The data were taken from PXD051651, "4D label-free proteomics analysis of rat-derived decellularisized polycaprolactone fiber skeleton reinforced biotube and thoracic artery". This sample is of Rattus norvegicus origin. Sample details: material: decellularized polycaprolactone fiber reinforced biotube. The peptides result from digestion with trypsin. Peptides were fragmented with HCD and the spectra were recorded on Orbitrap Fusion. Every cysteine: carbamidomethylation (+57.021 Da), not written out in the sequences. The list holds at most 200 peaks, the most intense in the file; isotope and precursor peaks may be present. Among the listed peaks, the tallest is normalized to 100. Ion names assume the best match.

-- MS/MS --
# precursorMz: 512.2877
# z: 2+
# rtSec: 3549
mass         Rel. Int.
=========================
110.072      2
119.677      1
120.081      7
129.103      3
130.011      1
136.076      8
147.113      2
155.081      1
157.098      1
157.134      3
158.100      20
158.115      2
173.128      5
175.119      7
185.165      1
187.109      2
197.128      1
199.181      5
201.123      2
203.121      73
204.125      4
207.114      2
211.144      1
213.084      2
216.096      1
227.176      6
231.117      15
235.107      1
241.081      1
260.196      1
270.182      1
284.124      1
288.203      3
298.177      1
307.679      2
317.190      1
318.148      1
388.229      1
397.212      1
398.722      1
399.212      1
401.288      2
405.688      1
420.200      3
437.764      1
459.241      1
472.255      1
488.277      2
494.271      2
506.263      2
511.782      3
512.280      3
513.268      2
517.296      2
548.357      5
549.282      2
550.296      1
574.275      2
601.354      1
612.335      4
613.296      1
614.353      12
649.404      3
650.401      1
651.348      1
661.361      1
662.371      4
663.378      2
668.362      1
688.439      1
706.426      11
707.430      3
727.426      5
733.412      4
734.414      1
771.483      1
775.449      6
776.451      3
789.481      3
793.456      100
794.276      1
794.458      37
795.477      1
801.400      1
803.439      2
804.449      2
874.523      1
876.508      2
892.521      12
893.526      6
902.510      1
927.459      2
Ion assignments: y1 at 175.119; y2 at 288.203; y3 at 401.288; y4 at 548.357; y5 at 649.404; y6 at 706.426; y7 at 793.456; y8 at 892.521; b2 at 231.117; b3 at 318.148; y7-18 at 775.449; y7-18^2+ at 388.229; y8-18 at 874.523; y8-18^2+ at 437.764; a2 at 203.121; internal VS at 187.109; internal LL-28 at 199.181; internal LL at 227.176; immonium F at 120.081; a2 M+1 at 204.125; y6 M+1 at 707.430; y7-18 M+1 at 776.451; y7 M+1 at 794.458; y8 M+1 at 893.526
Putative IDs:
* MVSGTFLLR [confident]
Modifications: none
Calculated mass: 1022.5583 Da
Mass error: +2.5 ppm
Backbone bonds with an ion: 8 of 8
Order taken from the database: none